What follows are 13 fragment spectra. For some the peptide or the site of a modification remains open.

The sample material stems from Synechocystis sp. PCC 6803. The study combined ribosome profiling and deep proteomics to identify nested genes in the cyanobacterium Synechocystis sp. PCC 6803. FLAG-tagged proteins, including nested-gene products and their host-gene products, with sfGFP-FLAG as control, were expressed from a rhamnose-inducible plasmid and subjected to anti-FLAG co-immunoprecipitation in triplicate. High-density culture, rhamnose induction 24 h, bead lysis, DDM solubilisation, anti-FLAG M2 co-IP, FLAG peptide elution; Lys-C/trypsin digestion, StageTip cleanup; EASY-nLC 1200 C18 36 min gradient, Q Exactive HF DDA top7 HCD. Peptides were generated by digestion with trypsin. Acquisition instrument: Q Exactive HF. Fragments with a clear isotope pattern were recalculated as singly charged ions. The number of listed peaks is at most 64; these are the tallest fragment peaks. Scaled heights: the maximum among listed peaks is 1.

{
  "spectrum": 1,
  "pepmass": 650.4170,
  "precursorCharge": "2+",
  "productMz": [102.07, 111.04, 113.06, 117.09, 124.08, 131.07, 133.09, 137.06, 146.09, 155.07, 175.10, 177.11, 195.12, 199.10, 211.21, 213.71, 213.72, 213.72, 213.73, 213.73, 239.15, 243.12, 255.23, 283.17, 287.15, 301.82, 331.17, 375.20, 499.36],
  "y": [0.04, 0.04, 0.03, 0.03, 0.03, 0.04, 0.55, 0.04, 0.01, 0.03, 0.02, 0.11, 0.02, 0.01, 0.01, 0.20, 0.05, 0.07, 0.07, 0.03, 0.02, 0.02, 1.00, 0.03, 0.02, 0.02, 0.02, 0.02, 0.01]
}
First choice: no reliable match
Measured neutral mass: 1298.819 Da

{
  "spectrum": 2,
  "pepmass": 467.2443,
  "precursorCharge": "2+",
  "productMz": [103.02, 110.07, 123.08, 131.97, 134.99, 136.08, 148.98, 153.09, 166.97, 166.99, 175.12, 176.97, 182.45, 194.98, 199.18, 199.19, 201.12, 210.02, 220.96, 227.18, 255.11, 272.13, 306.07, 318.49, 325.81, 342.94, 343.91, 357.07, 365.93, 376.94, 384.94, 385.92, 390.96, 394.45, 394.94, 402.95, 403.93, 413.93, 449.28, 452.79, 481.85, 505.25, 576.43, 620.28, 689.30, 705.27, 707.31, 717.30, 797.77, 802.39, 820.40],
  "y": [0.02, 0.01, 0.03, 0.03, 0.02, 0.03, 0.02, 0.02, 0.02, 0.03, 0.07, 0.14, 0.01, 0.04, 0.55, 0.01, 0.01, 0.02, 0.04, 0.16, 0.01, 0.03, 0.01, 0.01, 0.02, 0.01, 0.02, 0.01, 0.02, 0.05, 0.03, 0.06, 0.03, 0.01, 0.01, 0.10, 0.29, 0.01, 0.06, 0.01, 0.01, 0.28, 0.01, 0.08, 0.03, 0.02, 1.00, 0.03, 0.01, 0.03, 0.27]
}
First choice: IIAMDSQR, probability 0.25
Measured neutral mass: 932.474 Da
Marked peaks: y1 (175.12) | a2 (199.18) | b2 (227.18) | y6-H2O (689.30) | y6 (707.31) | y7-H2O (802.39) | y7 (820.40)

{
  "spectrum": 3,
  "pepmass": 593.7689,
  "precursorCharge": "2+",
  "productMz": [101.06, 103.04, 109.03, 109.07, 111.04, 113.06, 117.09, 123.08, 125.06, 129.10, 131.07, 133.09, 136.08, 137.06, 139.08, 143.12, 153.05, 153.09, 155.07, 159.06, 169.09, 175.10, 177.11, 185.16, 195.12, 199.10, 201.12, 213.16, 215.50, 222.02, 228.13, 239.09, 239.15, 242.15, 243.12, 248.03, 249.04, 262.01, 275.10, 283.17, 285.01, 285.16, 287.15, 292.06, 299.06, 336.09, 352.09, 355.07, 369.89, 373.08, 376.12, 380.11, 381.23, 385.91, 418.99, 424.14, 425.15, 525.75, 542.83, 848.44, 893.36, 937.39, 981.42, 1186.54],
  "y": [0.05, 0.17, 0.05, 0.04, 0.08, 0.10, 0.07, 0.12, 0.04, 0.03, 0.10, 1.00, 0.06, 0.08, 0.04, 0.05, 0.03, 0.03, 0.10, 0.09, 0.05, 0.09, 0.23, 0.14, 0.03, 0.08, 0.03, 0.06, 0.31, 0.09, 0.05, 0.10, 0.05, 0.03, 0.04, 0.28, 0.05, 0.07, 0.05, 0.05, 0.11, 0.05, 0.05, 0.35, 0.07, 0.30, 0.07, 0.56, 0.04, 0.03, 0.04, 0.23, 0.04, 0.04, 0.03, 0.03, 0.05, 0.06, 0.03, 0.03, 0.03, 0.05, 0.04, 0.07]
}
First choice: unknown
Measured neutral mass: 1185.523 Da

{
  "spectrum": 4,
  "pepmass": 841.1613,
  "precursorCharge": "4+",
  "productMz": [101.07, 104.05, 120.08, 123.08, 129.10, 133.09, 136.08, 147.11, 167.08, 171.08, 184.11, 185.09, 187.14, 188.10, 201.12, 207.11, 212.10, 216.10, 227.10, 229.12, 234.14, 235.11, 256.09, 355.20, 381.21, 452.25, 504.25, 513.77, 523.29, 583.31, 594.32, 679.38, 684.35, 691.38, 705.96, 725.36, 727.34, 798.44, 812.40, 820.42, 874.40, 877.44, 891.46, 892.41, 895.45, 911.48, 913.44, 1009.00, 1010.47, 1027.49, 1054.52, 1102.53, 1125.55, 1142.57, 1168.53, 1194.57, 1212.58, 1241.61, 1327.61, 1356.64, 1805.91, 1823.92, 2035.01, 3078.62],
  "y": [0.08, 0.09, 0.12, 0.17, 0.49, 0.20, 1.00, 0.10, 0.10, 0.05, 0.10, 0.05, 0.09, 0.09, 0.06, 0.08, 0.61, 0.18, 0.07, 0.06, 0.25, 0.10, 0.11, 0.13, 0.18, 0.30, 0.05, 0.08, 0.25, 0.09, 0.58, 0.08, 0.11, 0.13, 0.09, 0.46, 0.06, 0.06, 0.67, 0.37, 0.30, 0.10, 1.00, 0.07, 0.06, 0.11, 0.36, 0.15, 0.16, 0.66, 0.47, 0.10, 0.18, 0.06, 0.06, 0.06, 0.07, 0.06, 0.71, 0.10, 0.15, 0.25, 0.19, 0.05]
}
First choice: KTFQSVEAYASDPNPEKLDTINTSMAAAFSK, probability 0.99
PTMs: none; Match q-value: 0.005; Taxon: Synechocystis sp.; Measured neutral mass: 3360.616 Da
Marked peaks: immonium Q (101.07) | immonium M (104.05) | immonium F (120.08) | y1-H2O (129.10) | immonium Y (136.08) | y1 (147.11) | internal PN-CO (184.11) | internal QS-CO (188.10) | internal VE-CO (201.12) | internal AY-CO (207.11) | internal PN (212.10) | internal QS (216.10) | internal PE (227.10) | internal VE (229.12) | y2 (234.14) | internal AY (235.11) | internal PEK (355.20) | y3 (381.21) | y4 (452.25) | y5 (523.29) | internal PEKLD (583.31) | y6 (594.32) | internal PNPEKL (679.38) | internal PEKLDT (684.35) | b6 (691.38) | y7 (725.36) | y8 (812.40) | b7 (820.42) | b16-NH3 2+ (874.40) | b8 (891.46) | y9 (913.44) | y19-H2O 2+ (1009.00) | y10-NH3 (1010.47) | y10 (1027.49) | b9 (1054.52) | b20-H2O 2+ (1102.53) | b10 (1125.55) | b11-H2O (1194.57) | b11 (1212.58) | y12 (1241.61) | b12 (1327.61) | y13 (1356.64) | y17-H2O (1805.91) | y17 (1823.92) | y19 (2035.01)

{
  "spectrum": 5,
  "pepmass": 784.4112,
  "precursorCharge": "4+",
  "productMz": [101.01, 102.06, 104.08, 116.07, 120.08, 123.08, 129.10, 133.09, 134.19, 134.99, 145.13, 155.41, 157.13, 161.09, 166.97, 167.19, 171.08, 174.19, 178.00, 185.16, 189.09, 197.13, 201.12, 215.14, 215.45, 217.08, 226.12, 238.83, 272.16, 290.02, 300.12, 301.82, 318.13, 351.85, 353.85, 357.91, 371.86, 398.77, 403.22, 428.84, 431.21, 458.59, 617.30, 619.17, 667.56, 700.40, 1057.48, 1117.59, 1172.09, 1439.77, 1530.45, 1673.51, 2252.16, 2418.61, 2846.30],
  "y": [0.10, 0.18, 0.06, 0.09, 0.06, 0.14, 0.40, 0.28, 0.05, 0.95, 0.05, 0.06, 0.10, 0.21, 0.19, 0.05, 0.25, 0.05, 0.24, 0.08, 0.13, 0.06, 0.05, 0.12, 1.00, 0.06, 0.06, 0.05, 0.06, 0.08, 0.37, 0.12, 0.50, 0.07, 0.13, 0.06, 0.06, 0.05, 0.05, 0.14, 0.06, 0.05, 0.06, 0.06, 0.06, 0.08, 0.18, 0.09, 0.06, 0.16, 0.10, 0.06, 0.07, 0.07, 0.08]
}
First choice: TSEIVEDKPVEENLIGDRAPELPSEVLR, probability 0.60
Measured neutral mass: 3133.616 Da
Marked peaks: immonium E (102.06) | a2 (161.09) | b2-H2O (171.08) | b2 (189.09) | b3-H2O (300.12) | b3 (318.13) | a4 (403.22) | b4 (431.21) | y6 (700.40)

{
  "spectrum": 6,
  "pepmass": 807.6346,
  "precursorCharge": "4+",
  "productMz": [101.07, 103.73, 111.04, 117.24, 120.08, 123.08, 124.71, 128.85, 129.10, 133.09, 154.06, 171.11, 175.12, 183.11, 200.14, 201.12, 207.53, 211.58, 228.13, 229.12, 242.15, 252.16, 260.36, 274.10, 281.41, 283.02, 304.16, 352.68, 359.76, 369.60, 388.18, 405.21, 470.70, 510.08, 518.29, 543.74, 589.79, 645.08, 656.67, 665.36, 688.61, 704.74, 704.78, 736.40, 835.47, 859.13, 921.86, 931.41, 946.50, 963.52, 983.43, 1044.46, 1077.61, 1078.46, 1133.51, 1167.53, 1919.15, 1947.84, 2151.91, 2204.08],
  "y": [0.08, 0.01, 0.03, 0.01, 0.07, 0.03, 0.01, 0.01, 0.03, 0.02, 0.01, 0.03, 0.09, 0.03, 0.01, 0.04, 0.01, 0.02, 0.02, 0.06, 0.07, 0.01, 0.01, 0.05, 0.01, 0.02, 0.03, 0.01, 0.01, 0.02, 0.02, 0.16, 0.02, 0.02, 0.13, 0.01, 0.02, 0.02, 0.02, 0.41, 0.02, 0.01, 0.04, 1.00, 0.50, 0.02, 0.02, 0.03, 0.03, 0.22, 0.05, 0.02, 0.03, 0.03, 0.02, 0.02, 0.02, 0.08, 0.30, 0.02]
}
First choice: KQELM(ox)TEYQAHETDTGSADLQVAFLTER, probability 0.90
PTMs: oxidation on M5; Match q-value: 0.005; Taxon: Synechocystis sp.; Measured neutral mass: 3226.509 Da
Marked peaks: immonium Q (101.07) | b2-H2O 2+ (120.08) | internal VA (171.11) | y1 (175.12) | internal QV-CO (200.14) | internal DL-CO (201.12) | internal QV (228.13) | internal DL (229.12) | internal LQ (242.15) | internal DTG (274.10) | y2 (304.16) | y3-NH3 (388.18) | y3 (405.21) | y4 (518.29) | y5 (665.36) | y6 (736.40) | y7 (835.47) | b16-NH3 2+ (931.41) | y8-NH3 (946.50) | y8 (963.52) | b17 2+ (983.43) | b9 (1167.53) | b17-H2O (1947.84) | b19 (2151.91)

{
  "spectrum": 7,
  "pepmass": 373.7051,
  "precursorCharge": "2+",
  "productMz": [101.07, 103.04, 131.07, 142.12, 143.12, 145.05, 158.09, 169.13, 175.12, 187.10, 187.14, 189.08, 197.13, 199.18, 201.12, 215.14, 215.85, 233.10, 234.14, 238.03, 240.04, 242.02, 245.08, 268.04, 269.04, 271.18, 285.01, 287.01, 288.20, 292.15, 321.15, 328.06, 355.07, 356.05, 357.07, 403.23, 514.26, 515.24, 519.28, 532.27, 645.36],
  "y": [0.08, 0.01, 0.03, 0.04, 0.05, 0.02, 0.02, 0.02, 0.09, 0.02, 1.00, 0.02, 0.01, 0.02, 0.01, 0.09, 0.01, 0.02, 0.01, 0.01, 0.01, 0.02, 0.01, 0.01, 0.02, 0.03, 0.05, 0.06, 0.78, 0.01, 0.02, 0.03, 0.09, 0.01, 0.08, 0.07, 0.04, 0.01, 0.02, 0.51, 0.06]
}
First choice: unknown
Measured neutral mass: 745.396 Da

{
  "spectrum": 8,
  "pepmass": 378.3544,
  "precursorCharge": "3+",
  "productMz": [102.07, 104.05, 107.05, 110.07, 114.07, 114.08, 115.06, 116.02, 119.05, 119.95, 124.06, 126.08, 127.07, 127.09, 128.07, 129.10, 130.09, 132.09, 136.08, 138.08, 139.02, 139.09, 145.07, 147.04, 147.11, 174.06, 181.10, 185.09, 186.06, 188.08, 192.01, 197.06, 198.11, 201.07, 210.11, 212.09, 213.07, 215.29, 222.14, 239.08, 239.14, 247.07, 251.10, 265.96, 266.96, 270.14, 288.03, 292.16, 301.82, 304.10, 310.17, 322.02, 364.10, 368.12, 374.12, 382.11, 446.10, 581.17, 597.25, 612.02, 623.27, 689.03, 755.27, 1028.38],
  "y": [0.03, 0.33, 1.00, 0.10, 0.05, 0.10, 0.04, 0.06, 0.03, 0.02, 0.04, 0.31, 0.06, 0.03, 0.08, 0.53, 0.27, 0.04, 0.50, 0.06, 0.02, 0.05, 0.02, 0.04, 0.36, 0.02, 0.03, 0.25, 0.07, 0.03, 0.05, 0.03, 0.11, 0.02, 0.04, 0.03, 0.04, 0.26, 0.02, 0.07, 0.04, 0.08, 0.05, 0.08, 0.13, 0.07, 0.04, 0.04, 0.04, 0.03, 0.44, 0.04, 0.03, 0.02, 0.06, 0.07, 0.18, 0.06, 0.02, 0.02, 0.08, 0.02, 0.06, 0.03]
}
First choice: no peptide assigned
Measured neutral mass: 1132.041 Da

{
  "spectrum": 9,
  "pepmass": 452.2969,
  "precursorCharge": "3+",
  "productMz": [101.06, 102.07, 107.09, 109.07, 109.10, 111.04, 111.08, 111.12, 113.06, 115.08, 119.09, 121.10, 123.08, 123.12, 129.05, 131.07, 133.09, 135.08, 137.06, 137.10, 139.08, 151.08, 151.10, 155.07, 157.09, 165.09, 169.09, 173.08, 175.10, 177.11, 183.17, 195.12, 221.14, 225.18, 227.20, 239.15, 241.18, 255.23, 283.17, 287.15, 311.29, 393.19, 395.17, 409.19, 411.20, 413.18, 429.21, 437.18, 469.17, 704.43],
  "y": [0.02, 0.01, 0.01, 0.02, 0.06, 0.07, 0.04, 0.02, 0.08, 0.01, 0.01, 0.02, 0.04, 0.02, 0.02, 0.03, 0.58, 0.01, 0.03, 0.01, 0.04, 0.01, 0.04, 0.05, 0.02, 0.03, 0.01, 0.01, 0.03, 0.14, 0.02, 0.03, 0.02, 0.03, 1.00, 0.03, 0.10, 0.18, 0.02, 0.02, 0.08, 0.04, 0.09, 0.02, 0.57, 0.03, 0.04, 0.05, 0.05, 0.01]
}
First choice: not identified
Measured neutral mass: 1353.869 Da

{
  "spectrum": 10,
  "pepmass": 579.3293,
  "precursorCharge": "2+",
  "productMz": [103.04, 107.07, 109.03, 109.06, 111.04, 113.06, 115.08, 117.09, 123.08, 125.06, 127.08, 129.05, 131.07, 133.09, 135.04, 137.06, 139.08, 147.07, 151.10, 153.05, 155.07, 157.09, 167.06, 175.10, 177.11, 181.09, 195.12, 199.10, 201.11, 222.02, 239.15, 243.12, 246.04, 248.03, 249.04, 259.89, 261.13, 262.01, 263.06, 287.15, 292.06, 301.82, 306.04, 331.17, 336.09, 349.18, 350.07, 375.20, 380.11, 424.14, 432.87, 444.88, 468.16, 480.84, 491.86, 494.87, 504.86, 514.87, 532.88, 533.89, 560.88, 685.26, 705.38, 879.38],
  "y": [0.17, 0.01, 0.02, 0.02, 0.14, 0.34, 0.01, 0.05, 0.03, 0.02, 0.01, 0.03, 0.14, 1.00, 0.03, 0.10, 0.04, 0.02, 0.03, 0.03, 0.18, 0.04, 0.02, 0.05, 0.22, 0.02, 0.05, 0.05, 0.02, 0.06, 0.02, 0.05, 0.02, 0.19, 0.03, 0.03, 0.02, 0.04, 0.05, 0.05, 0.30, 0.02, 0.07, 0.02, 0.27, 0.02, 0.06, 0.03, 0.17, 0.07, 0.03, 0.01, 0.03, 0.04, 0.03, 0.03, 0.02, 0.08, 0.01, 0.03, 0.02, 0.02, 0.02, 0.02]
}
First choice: none found
Measured neutral mass: 1156.644 Da

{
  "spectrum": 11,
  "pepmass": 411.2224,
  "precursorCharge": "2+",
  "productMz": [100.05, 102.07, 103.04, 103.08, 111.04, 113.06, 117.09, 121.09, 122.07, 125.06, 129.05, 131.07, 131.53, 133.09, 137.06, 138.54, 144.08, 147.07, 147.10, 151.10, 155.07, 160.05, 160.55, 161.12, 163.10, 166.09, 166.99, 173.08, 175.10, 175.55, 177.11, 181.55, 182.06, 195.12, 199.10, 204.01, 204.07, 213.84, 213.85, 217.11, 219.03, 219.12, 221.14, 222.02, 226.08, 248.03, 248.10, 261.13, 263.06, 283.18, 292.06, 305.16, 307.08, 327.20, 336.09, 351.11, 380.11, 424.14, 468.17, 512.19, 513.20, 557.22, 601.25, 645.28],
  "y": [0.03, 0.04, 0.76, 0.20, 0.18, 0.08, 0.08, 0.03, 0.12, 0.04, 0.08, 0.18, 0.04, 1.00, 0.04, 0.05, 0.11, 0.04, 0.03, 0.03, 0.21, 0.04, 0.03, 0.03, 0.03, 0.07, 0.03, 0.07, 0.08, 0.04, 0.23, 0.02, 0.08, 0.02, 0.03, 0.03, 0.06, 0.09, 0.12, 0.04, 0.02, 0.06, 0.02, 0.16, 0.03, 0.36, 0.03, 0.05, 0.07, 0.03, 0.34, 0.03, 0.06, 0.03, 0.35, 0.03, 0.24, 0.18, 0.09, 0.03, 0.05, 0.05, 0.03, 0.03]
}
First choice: no peptide assigned
Measured neutral mass: 820.430 Da

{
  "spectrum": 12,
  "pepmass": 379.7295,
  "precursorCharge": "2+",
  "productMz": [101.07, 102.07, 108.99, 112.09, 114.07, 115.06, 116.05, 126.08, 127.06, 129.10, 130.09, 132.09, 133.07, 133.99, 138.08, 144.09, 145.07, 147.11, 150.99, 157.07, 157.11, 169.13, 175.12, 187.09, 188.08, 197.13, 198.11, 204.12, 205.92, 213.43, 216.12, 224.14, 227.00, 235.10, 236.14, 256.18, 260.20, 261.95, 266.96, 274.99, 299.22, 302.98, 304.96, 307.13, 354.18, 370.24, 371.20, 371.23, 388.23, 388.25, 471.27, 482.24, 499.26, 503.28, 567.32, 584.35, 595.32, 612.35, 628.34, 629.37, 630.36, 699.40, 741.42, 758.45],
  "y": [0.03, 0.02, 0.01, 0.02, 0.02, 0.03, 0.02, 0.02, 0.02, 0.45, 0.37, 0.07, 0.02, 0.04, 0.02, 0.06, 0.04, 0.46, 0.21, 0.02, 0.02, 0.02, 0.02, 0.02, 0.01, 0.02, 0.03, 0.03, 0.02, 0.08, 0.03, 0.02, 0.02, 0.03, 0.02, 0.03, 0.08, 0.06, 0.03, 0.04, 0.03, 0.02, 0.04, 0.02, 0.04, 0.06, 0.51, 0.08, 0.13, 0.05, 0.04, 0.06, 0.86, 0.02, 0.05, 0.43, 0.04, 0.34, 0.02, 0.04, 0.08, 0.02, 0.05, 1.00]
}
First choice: not identified
Measured neutral mass: 757.444 Da

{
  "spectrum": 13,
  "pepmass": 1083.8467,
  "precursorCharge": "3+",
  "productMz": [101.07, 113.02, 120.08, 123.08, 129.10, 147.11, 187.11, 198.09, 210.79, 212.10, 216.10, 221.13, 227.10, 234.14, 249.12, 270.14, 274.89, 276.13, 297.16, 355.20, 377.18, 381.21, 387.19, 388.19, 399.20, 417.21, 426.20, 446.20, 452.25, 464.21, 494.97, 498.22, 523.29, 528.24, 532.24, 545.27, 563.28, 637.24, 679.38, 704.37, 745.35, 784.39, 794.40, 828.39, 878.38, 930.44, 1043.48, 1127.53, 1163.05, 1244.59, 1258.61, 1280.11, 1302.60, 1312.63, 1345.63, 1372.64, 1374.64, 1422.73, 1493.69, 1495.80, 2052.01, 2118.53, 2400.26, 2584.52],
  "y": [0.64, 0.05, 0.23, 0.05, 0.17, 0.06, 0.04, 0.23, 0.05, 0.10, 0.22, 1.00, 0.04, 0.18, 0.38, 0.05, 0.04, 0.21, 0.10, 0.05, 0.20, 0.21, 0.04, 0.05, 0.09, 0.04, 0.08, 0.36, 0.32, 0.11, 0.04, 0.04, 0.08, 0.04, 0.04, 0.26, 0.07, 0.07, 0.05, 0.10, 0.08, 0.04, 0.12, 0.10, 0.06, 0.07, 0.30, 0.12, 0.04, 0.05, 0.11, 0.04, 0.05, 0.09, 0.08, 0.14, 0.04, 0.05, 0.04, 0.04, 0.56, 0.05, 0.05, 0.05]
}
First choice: TFQSVEAYASDPNPEKLDTINTSM(ox)AAAFSK, probability 0.90
PTMs: oxidation on M24; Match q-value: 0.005; Taxon: Synechocystis sp.; Measured neutral mass: 3248.518 Da
Marked peaks: immonium Q (101.07) | immonium F (120.08) | y1-H2O (129.10) | y1 (147.11) | internal SV (187.11) | internal QS-H2O (198.09) | internal PN (212.10) | internal QS (216.10) | a2 (221.13) | internal PE (227.10) | y2 (234.14) | b2 (249.12) | internal FQ (276.13) | internal PEK (355.20) | b3 (377.18) | y3 (381.21) | internal SVEA (387.19) | b4-H2O (446.20) | y4 (452.25) | b4 (464.21) | y5 (523.29) | b5-H2O (545.27) | b5 (563.28) | internal PNPEKL (679.38) | b7-H2O (745.35) | y8 (828.39) | b17-H2O 2+ (930.44) | y10 (1043.48) | y13 (1372.64)